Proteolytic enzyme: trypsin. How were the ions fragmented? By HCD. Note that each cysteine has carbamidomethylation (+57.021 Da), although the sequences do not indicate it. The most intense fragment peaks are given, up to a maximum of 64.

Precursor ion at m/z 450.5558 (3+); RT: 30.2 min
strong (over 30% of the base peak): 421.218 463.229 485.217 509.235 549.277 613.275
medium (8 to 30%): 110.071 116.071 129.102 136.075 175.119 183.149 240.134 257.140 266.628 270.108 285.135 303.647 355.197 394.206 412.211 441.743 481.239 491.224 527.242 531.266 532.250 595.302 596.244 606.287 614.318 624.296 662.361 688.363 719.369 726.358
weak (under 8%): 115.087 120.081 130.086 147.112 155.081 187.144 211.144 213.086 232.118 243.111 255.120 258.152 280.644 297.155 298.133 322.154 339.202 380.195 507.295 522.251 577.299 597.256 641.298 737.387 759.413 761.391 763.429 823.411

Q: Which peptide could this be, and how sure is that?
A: EKGPDPLQYM[+15.9949]R
Probability: 99%

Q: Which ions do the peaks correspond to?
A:
* 175.12 = y1
* 322.15 = y2
* 485.22 = y3
* 243.11 = y3²⁺
* 613.28 = y4
* 726.36 = y5
* 823.41 = y6
* 527.24 = b5
* 624.30 = b6
* 737.39 = b7
* 421.22 = y3-CH4SO
* 549.28 = y4-CH4SO
* 596.24 = y4-NH3
* 662.36 = y5-CH4SO
* 759.41 = y6-CH4SO
* 240.13 = b2-H2O
* 297.16 = b3-H2O
* 394.21 = b4-H2O
* 509.24 = b5-H2O
* 255.12 = b5-H2O²⁺
* 606.29 = b6-H2O
* 303.65 = b6-H2O²⁺
* 719.37 = b7-H2O
* 155.08 = int(GP)
* 183.15 = int(PL-CO)
* 211.14 = int(PL)
* 213.09 = int(PD)
* 270.11 = int(GPD)
* 339.20 = int(PLQ)
* 136.08 = Y immonium

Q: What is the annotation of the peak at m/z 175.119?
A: It is y1 at m/z 175.119: the last residue (R), charge 1+.

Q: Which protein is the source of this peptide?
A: Collagen alpha-1(II) chain (COL2A1, P02458), residues 1230 to 1240.

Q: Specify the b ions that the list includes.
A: b5, b6 and b7.